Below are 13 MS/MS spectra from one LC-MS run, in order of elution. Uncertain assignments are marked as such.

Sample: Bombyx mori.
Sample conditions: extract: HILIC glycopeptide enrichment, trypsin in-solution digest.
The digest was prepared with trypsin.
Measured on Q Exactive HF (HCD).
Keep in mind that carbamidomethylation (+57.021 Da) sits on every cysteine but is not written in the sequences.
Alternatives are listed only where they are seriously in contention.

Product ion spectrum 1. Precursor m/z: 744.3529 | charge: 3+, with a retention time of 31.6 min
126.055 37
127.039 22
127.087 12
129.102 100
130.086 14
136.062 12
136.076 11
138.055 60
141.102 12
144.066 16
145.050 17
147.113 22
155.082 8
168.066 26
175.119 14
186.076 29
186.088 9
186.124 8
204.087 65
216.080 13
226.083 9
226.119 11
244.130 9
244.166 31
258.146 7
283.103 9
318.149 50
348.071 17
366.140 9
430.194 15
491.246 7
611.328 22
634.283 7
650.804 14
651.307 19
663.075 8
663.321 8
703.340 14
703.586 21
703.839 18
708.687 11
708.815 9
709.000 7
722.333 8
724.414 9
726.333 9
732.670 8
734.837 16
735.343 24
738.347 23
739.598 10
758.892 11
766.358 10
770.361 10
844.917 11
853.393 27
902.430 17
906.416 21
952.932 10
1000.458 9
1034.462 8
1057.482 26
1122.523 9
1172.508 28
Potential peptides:
1. QNGQDGDASATTSNQQQGAKPK (60%)
Explained peaks:
126.055 37 unassigned
127.039 22 unassigned
127.087 12 unassigned
129.102 100 y1-H2O
130.086 14 y1-NH3
136.062 12 unassigned
136.076 11 unassigned
138.055 60 unassigned
141.102 12 unassigned
144.066 16 unassigned
145.050 17 unassigned
147.113 22 y1
155.082 8 unassigned
168.066 26 unassigned
175.119 14 unassigned
186.076 29 unassigned
186.088 9 unassigned
186.124 8 unassigned
204.087 65 unassigned
216.080 13 unassigned
226.083 9 b2-NH3
226.119 11 unassigned
244.130 9 unassigned
244.166 31 y2
258.146 7 unassigned
283.103 9 b3-NH3
318.149 50 unassigned
348.071 17 unassigned
366.140 9 unassigned
430.194 15 unassigned
491.246 7 unassigned
611.328 22 unassigned
634.283 7 unassigned
650.804 14 unassigned
651.307 19 unassigned
663.075 8 unassigned
663.321 8 unassigned
703.340 14 unassigned
703.586 21 unassigned
703.839 18 unassigned
708.687 11 unassigned
708.815 9 unassigned
709.000 7 unassigned
722.333 8 unassigned
724.414 9 unassigned
726.333 9 unassigned
732.670 8 unassigned
734.837 16 unassigned
735.343 24 unassigned
738.347 23 parent-H2O^3
739.598 10 unassigned
758.892 11 y15^2
766.358 10 unassigned
770.361 10 unassigned
844.917 11 y17^2
853.393 27 unassigned
902.430 17 y18^2
906.416 21 unassigned
952.932 10 unassigned
1000.458 9 unassigned
1034.462 8 b21-NH3^2
1057.482 26 unassigned
1122.523 9 unassigned
1172.508 28 unassigned

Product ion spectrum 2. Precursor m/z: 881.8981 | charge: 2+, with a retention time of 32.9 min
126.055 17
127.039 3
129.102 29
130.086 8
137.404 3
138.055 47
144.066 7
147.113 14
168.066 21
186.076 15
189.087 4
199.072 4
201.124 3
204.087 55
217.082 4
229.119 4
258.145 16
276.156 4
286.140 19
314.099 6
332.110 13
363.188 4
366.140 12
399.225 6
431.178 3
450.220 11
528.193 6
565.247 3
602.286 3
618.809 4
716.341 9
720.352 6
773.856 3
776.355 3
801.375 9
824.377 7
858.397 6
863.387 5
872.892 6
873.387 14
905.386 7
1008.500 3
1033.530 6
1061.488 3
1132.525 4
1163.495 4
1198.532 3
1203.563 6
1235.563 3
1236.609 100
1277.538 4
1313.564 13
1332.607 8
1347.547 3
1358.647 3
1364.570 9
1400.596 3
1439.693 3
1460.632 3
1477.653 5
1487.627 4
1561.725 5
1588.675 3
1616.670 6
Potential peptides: not identified

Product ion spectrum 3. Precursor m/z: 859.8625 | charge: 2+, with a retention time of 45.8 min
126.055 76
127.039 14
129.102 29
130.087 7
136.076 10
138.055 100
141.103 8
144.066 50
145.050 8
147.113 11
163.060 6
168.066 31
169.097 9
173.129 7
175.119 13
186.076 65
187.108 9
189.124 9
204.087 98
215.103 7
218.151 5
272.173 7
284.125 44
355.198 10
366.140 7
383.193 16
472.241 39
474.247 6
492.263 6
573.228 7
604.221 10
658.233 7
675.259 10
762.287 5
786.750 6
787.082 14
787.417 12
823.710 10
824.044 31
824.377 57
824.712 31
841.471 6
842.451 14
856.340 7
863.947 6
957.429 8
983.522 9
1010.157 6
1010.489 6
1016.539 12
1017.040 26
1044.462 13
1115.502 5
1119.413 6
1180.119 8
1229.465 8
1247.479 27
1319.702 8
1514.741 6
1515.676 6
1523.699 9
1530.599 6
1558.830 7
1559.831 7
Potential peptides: no reliable match

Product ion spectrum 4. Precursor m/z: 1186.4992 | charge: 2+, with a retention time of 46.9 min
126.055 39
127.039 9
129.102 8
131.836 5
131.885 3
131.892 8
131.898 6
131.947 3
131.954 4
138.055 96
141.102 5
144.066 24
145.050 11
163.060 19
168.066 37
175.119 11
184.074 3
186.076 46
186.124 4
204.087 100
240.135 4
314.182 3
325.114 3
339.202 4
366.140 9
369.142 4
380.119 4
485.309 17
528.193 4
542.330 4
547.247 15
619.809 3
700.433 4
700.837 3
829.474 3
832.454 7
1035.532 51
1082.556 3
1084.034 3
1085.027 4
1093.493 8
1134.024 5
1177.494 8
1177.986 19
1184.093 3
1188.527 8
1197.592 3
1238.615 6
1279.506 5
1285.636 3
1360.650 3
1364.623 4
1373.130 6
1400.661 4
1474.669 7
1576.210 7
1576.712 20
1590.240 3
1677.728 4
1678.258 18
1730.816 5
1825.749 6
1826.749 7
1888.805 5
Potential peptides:
1. NRFPSTSSTDENESGTDGEADR (60%)
Explained peaks:
126.055 39 unassigned
127.039 9 unassigned
129.102 8 unassigned
131.836 5 unassigned
131.885 3 unassigned
131.892 8 unassigned
131.898 6 unassigned
131.947 3 unassigned
131.954 4 unassigned
138.055 96 unassigned
141.102 5 unassigned
144.066 24 unassigned
145.050 11 unassigned
163.060 19 unassigned
168.066 37 unassigned
175.119 11 y1
184.074 3 unassigned
186.076 46 unassigned
186.124 4 unassigned
204.087 100 unassigned
240.135 4 unassigned
314.182 3 unassigned
325.114 3 unassigned
339.202 4 unassigned
366.140 9 unassigned
369.142 4 unassigned
380.119 4 unassigned
485.309 17 unassigned
528.193 4 unassigned
542.330 4 unassigned
547.247 15 y5
619.809 3 unassigned
700.433 4 unassigned
700.837 3 unassigned
829.474 3 unassigned
832.454 7 unassigned
1035.532 51 unassigned
1082.556 3 unassigned
1084.034 3 unassigned
1085.027 4 unassigned
1093.493 8 b10
1134.024 5 unassigned
1177.494 8 parent-H2O^2
1177.986 19 parent-NH3^2
1184.093 3 unassigned
1188.527 8 unassigned
1197.592 3 unassigned
1238.615 6 unassigned
1279.506 5 y12
1285.636 3 unassigned
1360.650 3 unassigned
1364.623 4 unassigned
1373.130 6 unassigned
1400.661 4 unassigned
1474.669 7 unassigned
1576.210 7 unassigned
1576.712 20 unassigned
1590.240 3 unassigned
1677.728 4 unassigned
1678.258 18 unassigned
1730.816 5 unassigned
1825.749 6 b17
1826.749 7 b17 13C
1888.805 5 unassigned

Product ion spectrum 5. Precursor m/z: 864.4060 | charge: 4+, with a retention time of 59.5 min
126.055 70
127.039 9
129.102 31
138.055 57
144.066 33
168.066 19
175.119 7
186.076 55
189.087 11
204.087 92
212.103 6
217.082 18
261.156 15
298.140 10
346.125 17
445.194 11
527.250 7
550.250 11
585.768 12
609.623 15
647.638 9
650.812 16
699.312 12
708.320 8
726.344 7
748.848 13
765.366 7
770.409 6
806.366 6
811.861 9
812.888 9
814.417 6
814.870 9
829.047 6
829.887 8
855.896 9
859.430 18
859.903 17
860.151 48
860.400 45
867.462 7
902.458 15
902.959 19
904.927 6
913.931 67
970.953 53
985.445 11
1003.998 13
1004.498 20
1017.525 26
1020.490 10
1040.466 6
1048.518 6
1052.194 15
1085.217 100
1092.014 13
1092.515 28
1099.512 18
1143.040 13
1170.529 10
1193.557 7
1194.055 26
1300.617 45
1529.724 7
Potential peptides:
1. SEEVKPEDANASGTVNPAETQPSAADTRPEDNK (90%)
Modified residues: none; Matched intensity: 45%; Cleavages seen: 14 of 32
Explained peaks:
126.055 70 unassigned
127.039 9 unassigned
129.102 31 y1-H2O
138.055 57 unassigned
144.066 33 unassigned
168.066 19 unassigned
175.119 7 unassigned
186.076 55 unassigned
189.087 11 a2
204.087 92 unassigned
212.103 6 unassigned
217.082 18 b2
261.156 15 y2
298.140 10 int(PAE)
346.125 17 b3
445.194 11 b4
527.250 7 int(PAETQ)
550.250 11 b10^2
585.768 12 b11^2
609.623 15 y17^3
647.638 9 y18^3
650.812 16 y12^2
699.312 12 b14-H2O^2
708.320 8 b14^2
726.344 7 unassigned
748.848 13 b15-H2O^2
765.366 7 y14^2
770.409 6 unassigned
806.366 6 b16-NH3^2
811.861 9 unassigned
812.888 9 unassigned
814.417 6 unassigned
814.870 9 b16^2
829.047 6 unassigned
829.887 8 y15^2
855.896 9 unassigned
859.430 18 y7
859.903 17 parent-H2O^4
860.151 48 parent-NH3^4
860.400 45 parent-NH3^4 13C
867.462 7 unassigned
902.458 15 unassigned
902.959 19 unassigned
904.927 6 y17-H2O^2
913.931 67 y17^2
970.953 53 y18^2
985.445 11 b9
1003.998 13 unassigned
1004.498 20 unassigned
1017.525 26 unassigned
1020.490 10 y19^2
1040.466 6 unassigned
1048.518 6 unassigned
1052.194 15 unassigned
1085.217 100 unassigned
1092.014 13 unassigned
1092.515 28 unassigned
1099.512 18 unassigned
1143.040 13 y22^2
1170.529 10 b11
1193.557 7 unassigned
1194.055 26 unassigned
1300.617 45 y12
1529.724 7 y14

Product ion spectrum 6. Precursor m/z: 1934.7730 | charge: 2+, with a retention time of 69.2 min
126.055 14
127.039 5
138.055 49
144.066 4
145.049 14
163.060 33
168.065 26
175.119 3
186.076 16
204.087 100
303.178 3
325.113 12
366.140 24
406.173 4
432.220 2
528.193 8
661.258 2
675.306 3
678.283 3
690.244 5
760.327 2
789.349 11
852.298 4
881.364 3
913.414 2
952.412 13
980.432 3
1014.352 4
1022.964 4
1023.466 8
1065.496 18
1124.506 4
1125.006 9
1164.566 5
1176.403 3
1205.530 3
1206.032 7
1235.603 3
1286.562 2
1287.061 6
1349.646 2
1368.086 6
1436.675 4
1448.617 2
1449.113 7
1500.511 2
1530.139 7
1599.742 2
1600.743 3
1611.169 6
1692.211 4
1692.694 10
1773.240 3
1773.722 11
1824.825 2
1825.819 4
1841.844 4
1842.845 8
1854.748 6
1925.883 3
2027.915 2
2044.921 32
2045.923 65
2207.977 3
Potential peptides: not identified

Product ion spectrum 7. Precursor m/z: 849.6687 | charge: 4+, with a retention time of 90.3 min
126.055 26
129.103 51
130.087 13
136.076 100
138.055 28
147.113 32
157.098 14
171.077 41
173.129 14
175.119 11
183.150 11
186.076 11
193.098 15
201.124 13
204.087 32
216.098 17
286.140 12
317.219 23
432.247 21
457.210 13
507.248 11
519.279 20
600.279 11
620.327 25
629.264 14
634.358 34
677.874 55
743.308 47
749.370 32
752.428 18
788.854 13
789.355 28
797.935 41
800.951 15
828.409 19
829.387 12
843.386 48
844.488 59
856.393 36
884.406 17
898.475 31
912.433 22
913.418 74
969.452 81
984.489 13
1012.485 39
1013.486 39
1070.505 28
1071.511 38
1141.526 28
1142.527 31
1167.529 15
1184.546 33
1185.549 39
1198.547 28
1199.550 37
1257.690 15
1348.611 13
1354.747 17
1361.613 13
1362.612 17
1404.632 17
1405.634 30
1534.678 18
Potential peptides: unknown

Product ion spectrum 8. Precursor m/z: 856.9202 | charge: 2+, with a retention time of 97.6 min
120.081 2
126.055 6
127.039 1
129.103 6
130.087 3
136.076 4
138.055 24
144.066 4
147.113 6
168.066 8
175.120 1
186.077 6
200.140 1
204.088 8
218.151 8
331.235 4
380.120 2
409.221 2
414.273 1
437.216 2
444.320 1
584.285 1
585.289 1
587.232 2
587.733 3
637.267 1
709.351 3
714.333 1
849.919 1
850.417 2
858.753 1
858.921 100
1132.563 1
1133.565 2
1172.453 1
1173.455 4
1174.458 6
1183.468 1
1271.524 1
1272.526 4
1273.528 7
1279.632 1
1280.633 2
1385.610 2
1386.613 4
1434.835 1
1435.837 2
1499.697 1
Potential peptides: not identified

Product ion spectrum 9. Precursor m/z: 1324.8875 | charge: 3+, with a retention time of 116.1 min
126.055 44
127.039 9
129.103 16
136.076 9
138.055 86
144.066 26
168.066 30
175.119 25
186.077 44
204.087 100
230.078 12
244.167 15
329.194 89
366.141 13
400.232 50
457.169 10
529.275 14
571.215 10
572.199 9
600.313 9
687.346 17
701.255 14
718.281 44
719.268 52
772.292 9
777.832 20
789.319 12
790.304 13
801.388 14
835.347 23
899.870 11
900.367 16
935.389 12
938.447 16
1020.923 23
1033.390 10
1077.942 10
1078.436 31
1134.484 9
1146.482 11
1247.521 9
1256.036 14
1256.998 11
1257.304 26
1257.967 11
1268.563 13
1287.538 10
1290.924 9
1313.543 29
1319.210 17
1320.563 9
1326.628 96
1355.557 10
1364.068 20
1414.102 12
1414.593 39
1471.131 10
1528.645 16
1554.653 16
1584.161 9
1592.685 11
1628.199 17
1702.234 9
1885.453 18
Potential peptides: unknown

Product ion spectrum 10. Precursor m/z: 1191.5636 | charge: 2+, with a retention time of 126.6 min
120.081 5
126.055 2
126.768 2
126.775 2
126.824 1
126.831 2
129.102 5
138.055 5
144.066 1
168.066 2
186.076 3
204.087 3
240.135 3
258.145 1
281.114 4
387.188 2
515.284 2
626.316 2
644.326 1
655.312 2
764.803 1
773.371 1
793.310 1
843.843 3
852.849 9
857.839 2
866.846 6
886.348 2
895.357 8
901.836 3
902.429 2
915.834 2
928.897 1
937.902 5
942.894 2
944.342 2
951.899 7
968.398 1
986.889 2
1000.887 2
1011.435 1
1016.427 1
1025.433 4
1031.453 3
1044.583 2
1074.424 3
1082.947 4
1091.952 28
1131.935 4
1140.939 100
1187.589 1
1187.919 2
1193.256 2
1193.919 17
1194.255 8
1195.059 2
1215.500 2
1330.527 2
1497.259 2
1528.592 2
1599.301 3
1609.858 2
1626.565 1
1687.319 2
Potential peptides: unknown

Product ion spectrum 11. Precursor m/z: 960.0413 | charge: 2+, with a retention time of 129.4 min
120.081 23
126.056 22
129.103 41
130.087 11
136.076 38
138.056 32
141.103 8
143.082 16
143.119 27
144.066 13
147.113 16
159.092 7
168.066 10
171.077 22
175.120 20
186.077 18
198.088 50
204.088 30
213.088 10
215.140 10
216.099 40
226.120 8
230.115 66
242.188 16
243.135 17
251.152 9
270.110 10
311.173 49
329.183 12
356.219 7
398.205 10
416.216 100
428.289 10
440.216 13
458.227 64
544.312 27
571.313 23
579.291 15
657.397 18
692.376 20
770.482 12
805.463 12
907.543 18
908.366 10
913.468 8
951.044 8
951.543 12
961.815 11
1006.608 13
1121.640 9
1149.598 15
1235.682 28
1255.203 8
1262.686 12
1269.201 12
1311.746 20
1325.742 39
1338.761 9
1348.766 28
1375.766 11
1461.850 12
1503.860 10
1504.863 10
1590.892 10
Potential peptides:
1. AGTIMPLTLFSRSPRSGK (60%)
Explained peaks:
120.081 23 immonium F
126.056 22 unassigned
129.103 41 y1-H2O
130.087 11 y1-NH3
136.076 38 unassigned
138.056 32 unassigned
141.103 8 unassigned
143.082 16 unassigned
143.119 27 unassigned
144.066 13 unassigned
147.113 16 y1
159.092 7 unassigned
168.066 10 unassigned
171.077 22 unassigned
175.120 20 unassigned
186.077 18 unassigned
198.088 50 unassigned
204.088 30 unassigned
213.088 10 unassigned
215.140 10 unassigned
216.099 40 unassigned
226.120 8 unassigned
230.115 66 b3
242.188 16 unassigned
243.135 17 unassigned
251.152 9 unassigned
270.110 10 unassigned
311.173 49 unassigned
329.183 12 unassigned
356.219 7 unassigned
398.205 10 unassigned
416.216 100 unassigned
428.289 10 unassigned
440.216 13 unassigned
458.227 64 unassigned
544.312 27 y5
571.313 23 unassigned
579.291 15 unassigned
657.397 18 unassigned
692.376 20 unassigned
770.482 12 unassigned
805.463 12 unassigned
907.543 18 unassigned
908.366 10 unassigned
913.468 8 unassigned
951.044 8 unassigned
951.543 12 unassigned
961.815 11 unassigned
1006.608 13 unassigned
1121.640 9 unassigned
1149.598 15 unassigned
1235.682 28 y11
1255.203 8 unassigned
1262.686 12 unassigned
1269.201 12 unassigned
1311.746 20 unassigned
1325.742 39 unassigned
1338.761 9 unassigned
1348.766 28 y12
1375.766 11 b13
1461.850 12 unassigned
1503.860 10 unassigned
1504.863 10 unassigned
1590.892 10 unassigned

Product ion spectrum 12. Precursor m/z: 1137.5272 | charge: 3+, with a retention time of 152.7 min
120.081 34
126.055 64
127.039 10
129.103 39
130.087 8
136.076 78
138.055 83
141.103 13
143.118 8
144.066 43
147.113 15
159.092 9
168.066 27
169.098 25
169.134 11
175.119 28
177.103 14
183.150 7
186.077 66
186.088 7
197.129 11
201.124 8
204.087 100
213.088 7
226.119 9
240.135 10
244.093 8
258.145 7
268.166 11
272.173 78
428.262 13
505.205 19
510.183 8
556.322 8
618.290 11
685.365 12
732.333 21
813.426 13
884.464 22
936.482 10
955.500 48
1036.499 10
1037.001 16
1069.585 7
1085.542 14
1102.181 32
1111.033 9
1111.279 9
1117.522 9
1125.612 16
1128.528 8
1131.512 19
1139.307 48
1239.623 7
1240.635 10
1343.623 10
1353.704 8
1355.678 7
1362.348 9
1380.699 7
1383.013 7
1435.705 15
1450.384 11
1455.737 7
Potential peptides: no peptide assigned

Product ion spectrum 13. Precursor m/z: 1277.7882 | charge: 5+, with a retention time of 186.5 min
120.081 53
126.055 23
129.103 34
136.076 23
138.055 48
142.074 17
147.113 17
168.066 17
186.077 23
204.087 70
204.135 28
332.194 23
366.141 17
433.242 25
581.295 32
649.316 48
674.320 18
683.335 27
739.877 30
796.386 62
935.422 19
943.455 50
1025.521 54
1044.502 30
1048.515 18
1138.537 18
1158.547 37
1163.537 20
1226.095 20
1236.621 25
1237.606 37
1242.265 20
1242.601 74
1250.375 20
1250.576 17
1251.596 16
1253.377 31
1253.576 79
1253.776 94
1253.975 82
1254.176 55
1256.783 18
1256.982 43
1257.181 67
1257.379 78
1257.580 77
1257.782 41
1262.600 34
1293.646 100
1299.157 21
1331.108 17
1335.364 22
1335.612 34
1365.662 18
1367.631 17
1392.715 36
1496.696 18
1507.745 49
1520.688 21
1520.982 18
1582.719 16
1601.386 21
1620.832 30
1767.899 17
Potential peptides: unidentified